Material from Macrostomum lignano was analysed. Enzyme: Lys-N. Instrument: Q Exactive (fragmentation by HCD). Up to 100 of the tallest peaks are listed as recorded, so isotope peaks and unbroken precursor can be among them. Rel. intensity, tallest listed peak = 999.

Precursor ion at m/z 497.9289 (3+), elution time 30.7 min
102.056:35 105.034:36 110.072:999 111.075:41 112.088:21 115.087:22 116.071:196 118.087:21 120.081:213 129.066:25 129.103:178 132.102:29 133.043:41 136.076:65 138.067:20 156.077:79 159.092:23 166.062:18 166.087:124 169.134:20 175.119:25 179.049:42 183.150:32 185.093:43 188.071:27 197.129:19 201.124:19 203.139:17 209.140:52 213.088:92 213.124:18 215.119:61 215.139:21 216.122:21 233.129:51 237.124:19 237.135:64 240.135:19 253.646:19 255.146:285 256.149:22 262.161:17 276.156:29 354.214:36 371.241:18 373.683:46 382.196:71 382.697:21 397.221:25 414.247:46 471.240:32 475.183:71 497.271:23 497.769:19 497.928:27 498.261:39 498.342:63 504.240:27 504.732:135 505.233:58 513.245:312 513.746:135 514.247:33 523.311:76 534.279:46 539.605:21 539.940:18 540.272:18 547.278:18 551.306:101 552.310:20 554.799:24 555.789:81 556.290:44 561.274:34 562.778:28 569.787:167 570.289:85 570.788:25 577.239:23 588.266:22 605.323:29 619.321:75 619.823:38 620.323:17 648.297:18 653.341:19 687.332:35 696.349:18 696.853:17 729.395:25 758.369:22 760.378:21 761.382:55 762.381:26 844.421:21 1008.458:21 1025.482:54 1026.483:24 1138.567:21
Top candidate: KERHPDFDIVHV (prob. 0.99)
Chemical formula: C67H102N20O19; Monoisotopic mass: 1490.7630 Da; Mass error: +1.2 ppm; Cleavages seen: 8 of 11; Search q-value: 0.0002; Observed mass: 1490.765 Da; Order taken from the database: K1-R3, F7-D8
Peaks accounted for:
immonium E: 102.056
immonium H: 110.072
immonium H M+1: 111.075
immonium R-NH3: 112.088
y1: 118.087
immonium F: 120.081
int. PD-CO: 185.093
int. PD: 213.088
y2-H2O: 237.135
b2-H2O: 240.135
y2: 255.146
y2 M+1: 256.149
b4²⁺: 276.156
y3: 354.214
b6-NH3²⁺: 373.683
b6²⁺: 382.196
b6²⁺ M+1: 382.697
b3-NH3: 397.221
b3: 414.247
y8²⁺: 471.240
int. PDFD: 475.183
prec³⁺: 497.928
prec³⁺ M+1: 498.261
b8-H2O²⁺: 504.240
b8-NH3²⁺: 504.732
b8-NH3²⁺ M+1: 505.233
b8²⁺: 513.245
b8²⁺ M+1: 513.746
b8²⁺ M+2: 514.247
a4: 523.311
b4-NH3: 534.279
b4: 551.306
b4 M+1: 552.310
b9-NH3²⁺: 561.274
b9²⁺: 569.787
b9²⁺ M+1: 570.289
b9²⁺ M+2: 570.788
int. PDFDI: 588.266
b10²⁺: 619.321
b10²⁺ M+1: 619.823
b10²⁺ M+2: 620.323
int. PDFDIV: 687.332
y6: 729.395
y7: 844.421
b8-NH3: 1008.458
b8: 1025.482
b8 M+1: 1026.483
b9: 1138.567